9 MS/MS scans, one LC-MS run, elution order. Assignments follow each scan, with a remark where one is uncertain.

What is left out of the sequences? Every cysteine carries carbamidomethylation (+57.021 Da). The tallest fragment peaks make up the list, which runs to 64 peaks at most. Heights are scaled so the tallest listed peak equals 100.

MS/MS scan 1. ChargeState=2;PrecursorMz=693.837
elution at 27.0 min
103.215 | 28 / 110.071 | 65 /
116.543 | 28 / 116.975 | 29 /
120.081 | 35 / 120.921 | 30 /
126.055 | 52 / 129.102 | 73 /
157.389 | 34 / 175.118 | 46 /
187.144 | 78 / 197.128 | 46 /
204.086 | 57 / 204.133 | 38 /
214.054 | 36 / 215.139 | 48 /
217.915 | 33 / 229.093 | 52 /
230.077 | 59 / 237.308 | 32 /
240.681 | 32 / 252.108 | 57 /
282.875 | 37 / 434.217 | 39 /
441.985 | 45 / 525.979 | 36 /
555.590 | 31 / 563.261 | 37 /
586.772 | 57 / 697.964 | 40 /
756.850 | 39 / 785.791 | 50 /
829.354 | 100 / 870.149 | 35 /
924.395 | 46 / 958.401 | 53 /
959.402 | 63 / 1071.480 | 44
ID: LTTLEEHEMQR, secure
Cleavages seen: 7 of 10
Taxon: Sparus aurata
Order not fixed by the main ion series: L1-T2, E6-H7, M9-Q10
Identified fragments:
m/z 110.071: Imm-H
m/z 175.118: y1
m/z 187.144: a2
m/z 197.128: b2-18
m/z 215.139: b2
m/z 434.217: y3
m/z 563.261: y4
m/z 586.772: y9^2+
m/z 829.354: y6
m/z 958.401: y7
m/z 959.402: y7 M+1
m/z 1071.480: y8

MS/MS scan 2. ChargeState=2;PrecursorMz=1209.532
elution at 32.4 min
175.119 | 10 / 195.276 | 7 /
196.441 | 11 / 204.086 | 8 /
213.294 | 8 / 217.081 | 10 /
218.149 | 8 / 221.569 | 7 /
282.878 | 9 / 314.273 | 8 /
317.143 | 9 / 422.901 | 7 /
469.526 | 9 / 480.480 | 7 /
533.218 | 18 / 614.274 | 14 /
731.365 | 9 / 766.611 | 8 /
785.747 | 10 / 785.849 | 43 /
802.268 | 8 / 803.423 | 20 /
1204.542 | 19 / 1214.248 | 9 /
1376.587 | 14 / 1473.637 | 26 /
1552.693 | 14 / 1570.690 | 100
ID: SEVTSGATDPPGDGETGENAEQAAK, probable
Cleavages seen: 7 of 24
Taxon: Sparus aurata
Order not fixed by the main ion series: S1-E2, V3-D9, G12-D13, G14-E18, N19-A23, A24-K25
Identified fragments:
m/z 217.081: b2
m/z 218.149: y2
m/z 317.143: TSGA internal
m/z 614.274: b7-18
m/z 731.365: y7
m/z 785.849: y16^2+
m/z 1204.542: y12
m/z 1376.587: y14
m/z 1473.637: y15
m/z 1552.693: y16-18
m/z 1570.690: y16

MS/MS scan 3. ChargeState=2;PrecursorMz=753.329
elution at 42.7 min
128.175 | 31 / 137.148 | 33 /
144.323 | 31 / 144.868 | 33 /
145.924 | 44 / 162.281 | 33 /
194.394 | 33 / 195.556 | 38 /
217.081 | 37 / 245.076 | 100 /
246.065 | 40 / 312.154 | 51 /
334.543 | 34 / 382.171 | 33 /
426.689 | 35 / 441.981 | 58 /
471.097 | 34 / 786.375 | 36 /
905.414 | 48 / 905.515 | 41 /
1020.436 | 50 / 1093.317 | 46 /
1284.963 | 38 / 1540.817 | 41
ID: DELQDEMNNQAAK, probable
Cleavages seen: 3 of 12
Taxon: Sparus aurata
Order not fixed by the main ion series: D1-E2, L3-Q4, E6-K13
Identified fragments:
m/z 217.081: a2
m/z 245.076: b2
m/z 905.414: y8
m/z 1020.436: y9

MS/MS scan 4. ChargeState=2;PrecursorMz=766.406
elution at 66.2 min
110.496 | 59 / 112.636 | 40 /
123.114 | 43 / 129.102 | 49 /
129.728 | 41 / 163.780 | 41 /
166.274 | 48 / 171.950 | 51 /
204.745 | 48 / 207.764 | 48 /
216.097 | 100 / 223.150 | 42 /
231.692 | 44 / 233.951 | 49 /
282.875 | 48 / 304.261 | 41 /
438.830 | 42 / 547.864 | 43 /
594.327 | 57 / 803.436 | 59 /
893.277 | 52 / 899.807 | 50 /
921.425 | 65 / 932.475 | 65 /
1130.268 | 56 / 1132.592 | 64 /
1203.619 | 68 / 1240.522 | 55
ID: SQLASLESQNSLVR, probable
Cleavages seen: 5 of 13
Taxon: Sparus aurata
Order not fixed by the main ion series: S1-Q2, S5-L6, S8-R14
Identified fragments:
m/z 216.097: b2
m/z 803.436: y7
m/z 932.475: y8
m/z 1132.592: y10
m/z 1203.619: y11

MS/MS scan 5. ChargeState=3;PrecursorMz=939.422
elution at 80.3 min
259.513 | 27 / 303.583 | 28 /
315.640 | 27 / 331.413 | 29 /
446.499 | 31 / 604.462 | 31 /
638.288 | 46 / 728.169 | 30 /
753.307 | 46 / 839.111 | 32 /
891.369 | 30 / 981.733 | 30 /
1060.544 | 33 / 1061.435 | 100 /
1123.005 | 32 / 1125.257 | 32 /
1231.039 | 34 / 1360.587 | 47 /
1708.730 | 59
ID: ASQSSLYSNGIAYNAIDGNHDSNFDR, uncertain
Identified fragments:
m/z 638.288: y5
m/z 753.307: y6
m/z 1061.435: y9
m/z 1360.587: y12
m/z 1708.730: y15

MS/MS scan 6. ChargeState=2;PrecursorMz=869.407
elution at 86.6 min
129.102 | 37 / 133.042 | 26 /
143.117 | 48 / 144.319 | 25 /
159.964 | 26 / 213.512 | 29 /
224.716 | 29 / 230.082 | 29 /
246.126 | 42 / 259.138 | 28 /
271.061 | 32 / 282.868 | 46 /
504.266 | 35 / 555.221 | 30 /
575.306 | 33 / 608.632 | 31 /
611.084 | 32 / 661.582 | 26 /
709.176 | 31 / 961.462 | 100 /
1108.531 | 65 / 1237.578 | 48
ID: AVNSEEFGPTMADLEK, probable
Cleavages seen: 5 of 15
Taxon: Sparus aurata
Order not fixed by the main ion series: A1-E5, G8-M11, D13-K16
Identified fragments:
m/z 129.102: y1-18
m/z 143.117: a2
m/z 504.266: y4
m/z 575.306: y5
m/z 961.462: y9
m/z 1108.531: y10
m/z 1237.578: y11

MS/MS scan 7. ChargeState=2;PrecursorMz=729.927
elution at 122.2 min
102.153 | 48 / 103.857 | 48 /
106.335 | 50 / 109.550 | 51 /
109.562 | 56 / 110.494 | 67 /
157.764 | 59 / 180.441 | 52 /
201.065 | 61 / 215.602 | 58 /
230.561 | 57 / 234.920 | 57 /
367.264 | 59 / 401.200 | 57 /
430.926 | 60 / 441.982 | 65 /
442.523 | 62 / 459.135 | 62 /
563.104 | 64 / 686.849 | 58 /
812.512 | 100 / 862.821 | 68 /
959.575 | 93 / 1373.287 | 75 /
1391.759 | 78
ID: TGIEVFWRPLLK, probable
Cleavages seen: 3 of 11
Taxon: Sparus aurata
Order not fixed by the main ion series: T1-E4, W7-K12
Identified fragments:
m/z 401.200: b4
m/z 812.512: y6
m/z 959.575: y7

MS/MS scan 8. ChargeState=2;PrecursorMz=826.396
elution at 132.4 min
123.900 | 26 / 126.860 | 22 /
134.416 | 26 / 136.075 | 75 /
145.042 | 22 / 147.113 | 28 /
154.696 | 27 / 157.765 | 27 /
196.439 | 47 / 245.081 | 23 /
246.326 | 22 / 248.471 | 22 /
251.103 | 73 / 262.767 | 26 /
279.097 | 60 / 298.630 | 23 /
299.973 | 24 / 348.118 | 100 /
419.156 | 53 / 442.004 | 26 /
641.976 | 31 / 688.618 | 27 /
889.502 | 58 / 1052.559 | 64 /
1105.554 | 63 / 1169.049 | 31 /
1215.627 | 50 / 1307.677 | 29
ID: DYSAYYATIADITGK, probable
Cleavages seen: 5 of 14
Taxon: Sparus aurata
Order not fixed by the main ion series: D1-Y2, S3-A4, A7-G14
Identified fragments:
m/z 136.075: Imm-Y
m/z 147.113: y1
m/z 251.103: a2
m/z 279.097: b2
m/z 348.118: b3-18
m/z 419.156: b4-18
m/z 889.502: y9
m/z 1052.559: y10
m/z 1215.627: y11

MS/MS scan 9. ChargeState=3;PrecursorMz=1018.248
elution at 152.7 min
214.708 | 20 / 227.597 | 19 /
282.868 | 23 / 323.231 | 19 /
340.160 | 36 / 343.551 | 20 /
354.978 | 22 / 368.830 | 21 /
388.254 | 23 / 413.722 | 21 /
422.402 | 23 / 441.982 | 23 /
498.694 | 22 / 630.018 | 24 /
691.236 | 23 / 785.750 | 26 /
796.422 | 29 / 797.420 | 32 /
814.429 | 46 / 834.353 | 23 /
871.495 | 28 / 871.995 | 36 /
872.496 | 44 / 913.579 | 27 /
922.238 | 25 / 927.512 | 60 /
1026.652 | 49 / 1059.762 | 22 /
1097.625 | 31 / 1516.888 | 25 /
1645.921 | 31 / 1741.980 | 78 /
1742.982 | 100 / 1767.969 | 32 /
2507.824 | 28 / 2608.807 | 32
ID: LPGTATTATLIGLTPGANYNVIVEALLGALK, probable
Cleavages seen: 6 of 30
Taxon: Sparus aurata
Order not fixed by the main ion series: L1-T9, I11-G12, L13-T14, P15-V21, I22-L27, G28-K31
Identified fragments:
m/z 340.160: PGAN internal
m/z 388.254: y4
m/z 796.422: b9-18
m/z 814.429: b9
m/z 871.495: y17^2+
m/z 871.995: y17^2+ M+1
m/z 872.496: y17^2+ M+2
m/z 927.512: b10
m/z 1026.652: y10
m/z 1097.625: b12
m/z 1741.980: y17
m/z 1742.982: y17 M+1

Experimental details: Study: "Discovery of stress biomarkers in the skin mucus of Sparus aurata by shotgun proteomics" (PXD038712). Organism(s): Sparus aurata. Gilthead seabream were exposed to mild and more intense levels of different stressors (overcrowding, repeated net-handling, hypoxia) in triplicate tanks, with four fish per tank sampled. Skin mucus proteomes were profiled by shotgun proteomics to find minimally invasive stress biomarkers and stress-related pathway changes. The sample: material: skin mucus; treatment: hypoxia. Digestion of the proteins employed trypsin. These spectra were measured on Q Exactive.